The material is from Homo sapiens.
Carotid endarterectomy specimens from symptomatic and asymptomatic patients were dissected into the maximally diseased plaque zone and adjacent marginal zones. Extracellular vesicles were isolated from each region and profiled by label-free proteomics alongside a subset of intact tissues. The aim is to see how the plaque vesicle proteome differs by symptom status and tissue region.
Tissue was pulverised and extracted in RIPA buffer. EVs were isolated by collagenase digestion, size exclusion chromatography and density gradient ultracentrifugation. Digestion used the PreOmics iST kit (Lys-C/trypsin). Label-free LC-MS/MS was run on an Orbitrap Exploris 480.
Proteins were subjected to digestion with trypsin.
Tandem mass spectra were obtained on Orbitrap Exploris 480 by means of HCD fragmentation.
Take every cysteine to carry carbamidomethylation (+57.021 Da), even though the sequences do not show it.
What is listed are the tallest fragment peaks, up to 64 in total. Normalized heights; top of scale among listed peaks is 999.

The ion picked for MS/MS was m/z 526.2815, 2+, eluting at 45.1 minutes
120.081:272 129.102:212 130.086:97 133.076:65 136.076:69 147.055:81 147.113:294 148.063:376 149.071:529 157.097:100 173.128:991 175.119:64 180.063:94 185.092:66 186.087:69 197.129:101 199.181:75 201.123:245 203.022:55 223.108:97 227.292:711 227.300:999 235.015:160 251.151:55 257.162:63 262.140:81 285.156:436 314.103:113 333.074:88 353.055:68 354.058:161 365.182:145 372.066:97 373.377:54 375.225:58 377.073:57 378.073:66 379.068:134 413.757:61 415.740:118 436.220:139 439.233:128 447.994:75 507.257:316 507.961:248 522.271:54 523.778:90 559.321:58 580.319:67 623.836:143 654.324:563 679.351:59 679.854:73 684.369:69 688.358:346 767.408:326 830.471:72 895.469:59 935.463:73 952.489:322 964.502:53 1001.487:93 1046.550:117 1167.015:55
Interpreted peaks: y1 147.11, y2 365.18, y3 436.22, y4 507.26, y5 654.32, y6 767.41, y7 895.47, y8 952.49, b2 157.10, b3 285.16, y1-NH3 130.09, y8-NH3 935.46, a2 129.10, a3 257.16, imm. F 120.08
Interpretation: VGQIFAAW[Dioxidation]K - high
PTMs: dioxidation on W8 | Molecular formula: C50H74N12O13 | Share of listed intensity explained: 30% | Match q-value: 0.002